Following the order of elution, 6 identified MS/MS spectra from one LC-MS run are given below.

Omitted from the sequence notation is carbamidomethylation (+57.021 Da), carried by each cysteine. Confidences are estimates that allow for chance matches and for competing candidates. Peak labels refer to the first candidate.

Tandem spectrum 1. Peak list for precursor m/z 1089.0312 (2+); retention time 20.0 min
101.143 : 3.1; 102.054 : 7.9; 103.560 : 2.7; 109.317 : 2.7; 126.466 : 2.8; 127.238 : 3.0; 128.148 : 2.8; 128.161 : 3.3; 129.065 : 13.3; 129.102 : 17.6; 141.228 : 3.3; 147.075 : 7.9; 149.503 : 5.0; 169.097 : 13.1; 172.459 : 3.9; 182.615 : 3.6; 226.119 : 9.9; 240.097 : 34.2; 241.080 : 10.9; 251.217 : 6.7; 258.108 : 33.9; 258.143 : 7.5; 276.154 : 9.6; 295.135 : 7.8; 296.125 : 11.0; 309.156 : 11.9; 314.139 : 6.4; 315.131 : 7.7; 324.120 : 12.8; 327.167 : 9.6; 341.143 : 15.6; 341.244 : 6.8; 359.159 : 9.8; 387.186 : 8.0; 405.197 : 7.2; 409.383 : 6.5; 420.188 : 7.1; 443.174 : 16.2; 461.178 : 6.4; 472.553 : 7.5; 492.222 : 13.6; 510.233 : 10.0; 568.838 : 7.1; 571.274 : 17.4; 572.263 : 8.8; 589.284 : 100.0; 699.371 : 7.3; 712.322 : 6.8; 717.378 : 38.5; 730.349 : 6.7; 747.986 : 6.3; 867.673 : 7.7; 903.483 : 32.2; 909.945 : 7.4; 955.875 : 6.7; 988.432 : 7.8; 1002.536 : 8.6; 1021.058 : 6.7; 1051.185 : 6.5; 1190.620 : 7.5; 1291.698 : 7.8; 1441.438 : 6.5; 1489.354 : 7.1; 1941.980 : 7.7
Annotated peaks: 102.054 is a(1) | 129.065 is int(AG) | 129.102 is y(1)-H2O | 169.097 is int(PA) | 226.119 is int(PAG) | 240.097 is b(2)-H2O | 241.080 is b(2)-NH3 | 258.108 is b(2) | 258.143 is y(2)-H2O | 276.154 is y(2) | 309.156 is int(QTP-H2O) | 327.167 is int(QTP) | 341.143 is b(3)-H2O | 359.159 is b(3) | 387.186 is y(3)-H2O | 405.197 is y(3) | 443.174 is int(PSEE) | 492.222 is y(4) | 571.274 is y(5)-H2O | 572.263 is y(5)-NH3 | 589.284 is y(5) | 699.371 is y(6)-H2O | 717.378 is y(6) | 903.483 is y(8) | 909.945 is y(18)²⁺ | 1002.536 is y(9) | 1190.620 is y(11) | 1291.698 is y(12)
Proposed sequence: EQTPAGTSNTTSVSVKPSEEK
Conf.: secure
Alternative assignments: -

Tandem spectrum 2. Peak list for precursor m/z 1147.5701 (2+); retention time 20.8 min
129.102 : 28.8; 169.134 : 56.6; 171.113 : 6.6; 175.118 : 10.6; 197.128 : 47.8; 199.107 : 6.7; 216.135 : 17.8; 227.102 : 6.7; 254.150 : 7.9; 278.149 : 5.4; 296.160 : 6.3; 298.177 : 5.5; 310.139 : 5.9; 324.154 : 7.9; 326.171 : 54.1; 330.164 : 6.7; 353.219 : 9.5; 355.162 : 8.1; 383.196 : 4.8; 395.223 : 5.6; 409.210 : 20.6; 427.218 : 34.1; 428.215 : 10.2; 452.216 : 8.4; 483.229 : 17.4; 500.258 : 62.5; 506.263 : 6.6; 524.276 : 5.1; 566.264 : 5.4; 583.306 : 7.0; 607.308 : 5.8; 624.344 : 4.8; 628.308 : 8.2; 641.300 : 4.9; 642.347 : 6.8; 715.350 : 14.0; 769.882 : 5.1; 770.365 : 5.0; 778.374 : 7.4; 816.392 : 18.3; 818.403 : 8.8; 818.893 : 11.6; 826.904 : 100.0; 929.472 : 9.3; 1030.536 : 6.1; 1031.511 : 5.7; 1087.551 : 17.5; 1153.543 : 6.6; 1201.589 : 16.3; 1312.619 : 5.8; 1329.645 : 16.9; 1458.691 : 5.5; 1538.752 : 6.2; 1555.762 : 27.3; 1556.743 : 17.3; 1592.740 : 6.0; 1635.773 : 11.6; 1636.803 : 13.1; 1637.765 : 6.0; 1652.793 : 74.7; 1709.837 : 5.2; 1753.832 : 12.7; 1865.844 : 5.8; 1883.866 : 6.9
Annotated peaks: 169.134 is int(PV-CO) | 175.118 is y(1) | 197.128 is int(PV) | 199.107 is b(2)-NH3 | 216.135 is b(2) | 227.102 is int(PE) | 296.160 is b(3)-NH3 | 324.154 is int(PPE) | 326.171 is int(PVE) | 330.164 is int(VET) | 355.162 is int(PEQ) | 395.223 is b(4)-NH3 | 427.218 is int(PVET) | 452.216 is int(PPEQ) | 483.229 is y(4)-NH3 | 500.258 is y(4) | 524.276 is b(5)-NH3 | 624.344 is b(6)-H2O | 628.308 is y(5) | 642.347 is b(6) | 715.350 is y(6) | 778.374 is y(14)²⁺ | 816.392 is y(7) | 818.403 is y(15)-NH3²⁺ | 826.904 is y(15)²⁺ | 929.472 is y(8) | 1030.536 is y(9) | 1031.511 is y(19)-NH3²⁺ | 1087.551 is y(10) | 1201.589 is y(11) | 1312.619 is y(12)-NH3 | 1329.645 is y(12) | 1458.691 is y(13) | 1555.762 is y(14) | 1635.773 is y(15)-NH3 | 1652.793 is y(15) | 1753.832 is y(16) | 1865.844 is y(17)-NH3
Proposed sequence: SKPVETPPEQNGTLTSQPNNR
Conf.: secure
Alternative assignments: -

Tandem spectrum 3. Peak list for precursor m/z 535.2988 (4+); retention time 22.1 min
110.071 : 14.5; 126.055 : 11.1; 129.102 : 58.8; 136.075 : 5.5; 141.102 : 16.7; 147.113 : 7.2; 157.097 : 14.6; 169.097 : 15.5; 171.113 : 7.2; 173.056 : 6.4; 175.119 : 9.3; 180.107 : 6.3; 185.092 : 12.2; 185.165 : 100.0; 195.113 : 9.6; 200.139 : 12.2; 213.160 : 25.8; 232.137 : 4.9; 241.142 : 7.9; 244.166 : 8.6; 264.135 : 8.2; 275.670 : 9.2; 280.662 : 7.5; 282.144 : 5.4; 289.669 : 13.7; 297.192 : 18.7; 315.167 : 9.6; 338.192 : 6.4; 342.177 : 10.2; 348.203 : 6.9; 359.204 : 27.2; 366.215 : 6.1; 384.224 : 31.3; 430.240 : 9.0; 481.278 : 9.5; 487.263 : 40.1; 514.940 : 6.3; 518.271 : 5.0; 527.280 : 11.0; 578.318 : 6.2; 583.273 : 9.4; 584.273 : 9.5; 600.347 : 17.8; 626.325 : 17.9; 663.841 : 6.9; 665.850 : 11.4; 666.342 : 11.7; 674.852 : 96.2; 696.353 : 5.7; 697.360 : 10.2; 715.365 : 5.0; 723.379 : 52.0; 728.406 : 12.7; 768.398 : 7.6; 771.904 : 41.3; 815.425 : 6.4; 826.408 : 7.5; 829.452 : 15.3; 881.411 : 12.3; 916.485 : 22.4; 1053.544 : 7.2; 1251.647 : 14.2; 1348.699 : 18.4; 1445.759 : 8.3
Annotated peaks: 110.071 is imm H | 141.102 is int(PA-CO) | 157.097 is int(SP-CO) | 169.097 is int(PA) | 171.113 is int(LG) | 175.119 is y(1) | 180.107 is y(3)²⁺ | 185.092 is int(SP) | 185.165 is a(2) | 195.113 is int(PP) | 200.139 is int(AK) | 213.160 is b(2) | 264.135 is int(SPP-H2O) | 282.144 is int(SPP) | 297.192 is int(PAK) | 342.177 is y(3)-NH3 | 359.204 is y(3) | 384.224 is int(PAKS) | 430.240 is y(4) | 481.278 is int(PAKSP) | 487.263 is y(5) | 514.940 is y(15)³⁺ | 518.271 is y(10)-H2O²⁺ | 527.280 is y(10)²⁺ | 600.347 is y(6) | 626.325 is y(12)²⁺ | 665.850 is y(13)-H2O²⁺ | 666.342 is y(13)-NH3²⁺ | 674.852 is y(13)²⁺ | 723.379 is y(14)²⁺ | 728.406 is y(7) | 771.904 is y(15)²⁺ | 815.425 is y(16)²⁺ | 829.452 is y(8) | 916.485 is y(9) | 1053.544 is y(10) | 1251.647 is y(12) | 1348.699 is y(13) | 1445.759 is y(14)
Proposed sequence: VIPAKSPPPPTHSTQLGAPSR
Conf.: secure
Alternative assignments: -

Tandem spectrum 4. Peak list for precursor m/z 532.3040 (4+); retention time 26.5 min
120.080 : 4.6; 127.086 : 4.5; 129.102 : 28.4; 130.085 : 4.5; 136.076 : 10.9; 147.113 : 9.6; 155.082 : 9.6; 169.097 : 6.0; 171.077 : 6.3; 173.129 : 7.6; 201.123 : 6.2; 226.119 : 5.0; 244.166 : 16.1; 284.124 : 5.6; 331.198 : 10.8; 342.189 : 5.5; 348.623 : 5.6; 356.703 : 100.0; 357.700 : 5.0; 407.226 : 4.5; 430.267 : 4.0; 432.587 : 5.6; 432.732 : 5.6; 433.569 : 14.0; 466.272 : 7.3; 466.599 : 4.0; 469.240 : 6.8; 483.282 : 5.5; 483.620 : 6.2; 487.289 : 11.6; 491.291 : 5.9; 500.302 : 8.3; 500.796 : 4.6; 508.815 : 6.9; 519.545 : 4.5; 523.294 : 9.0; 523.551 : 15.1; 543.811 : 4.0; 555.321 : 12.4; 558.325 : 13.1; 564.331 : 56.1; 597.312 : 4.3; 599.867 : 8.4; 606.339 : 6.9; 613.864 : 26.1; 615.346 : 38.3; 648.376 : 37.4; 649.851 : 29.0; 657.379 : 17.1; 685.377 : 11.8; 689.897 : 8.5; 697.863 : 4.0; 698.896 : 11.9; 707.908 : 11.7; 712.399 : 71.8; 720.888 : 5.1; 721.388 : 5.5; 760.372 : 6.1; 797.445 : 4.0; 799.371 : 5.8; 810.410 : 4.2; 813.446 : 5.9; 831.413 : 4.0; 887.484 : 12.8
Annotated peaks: 127.086 is int(PG-CO) | 129.102 is y(1)-H2O | 130.085 is y(1)-NH3 | 147.113 is y(1) | 155.082 is int(PG) | 173.129 is int(SI-CO) | 201.123 is int(SI) | 226.119 is int(PGA) | 244.166 is y(2) | 331.198 is y(3) | 356.703 is y(8)²⁺ | 407.226 is y(9)²⁺ | 430.267 is y(4) | 469.240 is int(PGAGVS) | 487.289 is y(5) | 491.291 is b(9)-H2O²⁺ | 500.302 is b(9)²⁺ | 555.321 is b(10)-H2O²⁺ | 558.325 is y(6) | 564.331 is b(10)²⁺ | 613.864 is b(11)²⁺ | 615.346 is y(7) | 648.376 is b(12)-H2O²⁺ | 657.379 is b(12)²⁺ | 698.896 is b(13)-H2O²⁺ | 707.908 is b(13)²⁺ | 712.399 is y(8) | 813.446 is y(9)
Proposed sequence: KSISIQRVSQVSTPGAGVSPK
Conf.: secure
Alternative assignments: -

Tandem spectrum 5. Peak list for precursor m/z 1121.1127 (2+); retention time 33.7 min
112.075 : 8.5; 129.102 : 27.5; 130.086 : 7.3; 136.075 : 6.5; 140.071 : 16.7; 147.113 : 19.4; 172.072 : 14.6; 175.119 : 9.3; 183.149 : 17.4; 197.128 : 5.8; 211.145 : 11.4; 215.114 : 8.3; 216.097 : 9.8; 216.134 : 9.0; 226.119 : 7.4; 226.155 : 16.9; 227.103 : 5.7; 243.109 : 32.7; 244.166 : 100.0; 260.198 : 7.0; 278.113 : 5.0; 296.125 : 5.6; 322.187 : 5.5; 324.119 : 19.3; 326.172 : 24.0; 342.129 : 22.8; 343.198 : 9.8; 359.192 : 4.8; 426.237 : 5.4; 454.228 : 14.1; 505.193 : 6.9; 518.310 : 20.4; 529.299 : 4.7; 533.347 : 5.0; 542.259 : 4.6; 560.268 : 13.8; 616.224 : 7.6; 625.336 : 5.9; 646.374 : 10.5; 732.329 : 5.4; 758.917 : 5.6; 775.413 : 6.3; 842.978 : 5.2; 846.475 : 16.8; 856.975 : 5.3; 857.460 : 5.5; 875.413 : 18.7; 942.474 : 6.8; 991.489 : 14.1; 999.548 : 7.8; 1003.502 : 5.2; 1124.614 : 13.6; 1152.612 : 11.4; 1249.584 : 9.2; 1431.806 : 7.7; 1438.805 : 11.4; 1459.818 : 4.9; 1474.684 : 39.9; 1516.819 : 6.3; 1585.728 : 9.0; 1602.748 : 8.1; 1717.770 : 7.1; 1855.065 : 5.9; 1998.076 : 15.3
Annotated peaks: 129.102 is y(1)-H2O | 130.086 is y(1)-NH3 | 147.113 is y(1) | 216.097 is b(2) | 226.155 is y(2)-H2O | 244.166 is y(2) | 359.192 is y(3) | 529.299 is y(5) | 542.259 is b(5)-H2O | 560.268 is b(5) | 625.336 is b(11)²⁺ | 758.917 is b(14)²⁺ | 856.975 is b(16)²⁺ | 942.474 is b(8) | 999.548 is b(19)²⁺ | 1124.614 is a(10) | 1152.612 is b(10) | 1431.806 is a(13) | 1459.818 is b(13) | 1516.819 is b(14) | 1998.076 is b(19)
Proposed sequence: SQSKEPERPLPPLGPVAVDPK
Conf.: secure
Alternative assignments: -

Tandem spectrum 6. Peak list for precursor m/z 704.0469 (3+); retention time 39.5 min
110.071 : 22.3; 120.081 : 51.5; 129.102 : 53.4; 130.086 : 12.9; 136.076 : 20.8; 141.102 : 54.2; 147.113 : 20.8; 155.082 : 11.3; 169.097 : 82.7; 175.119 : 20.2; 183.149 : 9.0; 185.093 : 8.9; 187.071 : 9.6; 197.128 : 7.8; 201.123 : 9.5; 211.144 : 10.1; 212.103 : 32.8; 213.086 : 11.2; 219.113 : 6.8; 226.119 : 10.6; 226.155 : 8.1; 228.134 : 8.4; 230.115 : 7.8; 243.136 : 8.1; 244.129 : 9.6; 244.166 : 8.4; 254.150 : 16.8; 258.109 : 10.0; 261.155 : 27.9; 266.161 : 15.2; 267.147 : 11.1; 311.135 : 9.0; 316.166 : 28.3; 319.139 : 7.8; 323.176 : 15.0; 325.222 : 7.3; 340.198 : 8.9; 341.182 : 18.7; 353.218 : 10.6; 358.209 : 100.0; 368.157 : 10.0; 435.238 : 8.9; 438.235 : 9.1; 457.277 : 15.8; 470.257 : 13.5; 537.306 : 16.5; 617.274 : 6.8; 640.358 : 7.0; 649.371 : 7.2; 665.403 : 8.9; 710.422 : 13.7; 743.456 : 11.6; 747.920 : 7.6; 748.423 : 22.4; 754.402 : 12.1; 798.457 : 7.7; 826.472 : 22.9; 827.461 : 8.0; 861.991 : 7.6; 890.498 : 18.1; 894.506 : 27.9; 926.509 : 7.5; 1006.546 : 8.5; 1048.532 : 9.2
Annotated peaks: 110.071 is imm H | 120.081 is imm F | 129.102 is y(1)-H2O | 130.086 is y(1)-NH3 | 141.102 is a(2) | 147.113 is y(1) | 155.082 is int(PG) | 169.097 is b(2) | 185.093 is int(PS) | 197.128 is int(VP) | 212.103 is int(PN) | 219.113 is int(AF) | 226.155 is int(KP) | 244.129 is y(2)-NH3 | 254.150 is int(PGV) | 261.155 is y(2) | 266.161 is int(HK) | 316.166 is b(3) | 319.139 is int(FNG) | 340.198 is y(3)-H2O | 341.182 is y(3)-NH3 | 353.218 is int(PGVV) | 358.209 is y(3) | 438.235 is int(PSPGV) | 457.277 is y(4) | 537.306 is int(PSPGVV) | 617.274 is b(6)-NH3 | 710.422 is y(7) | 894.506 is y(9)
Proposed sequence: PAFFNGIFGHKPSPGVVPNK
Conf.: probable
Alternative assignments: -

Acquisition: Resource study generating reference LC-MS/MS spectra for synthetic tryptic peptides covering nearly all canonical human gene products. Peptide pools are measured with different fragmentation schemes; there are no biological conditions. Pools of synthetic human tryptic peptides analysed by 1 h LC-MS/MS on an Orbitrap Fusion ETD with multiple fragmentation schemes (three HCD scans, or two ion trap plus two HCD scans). Experimental condition: run type: standard. The fragments were produced by HCD. Material: synthetic peptides.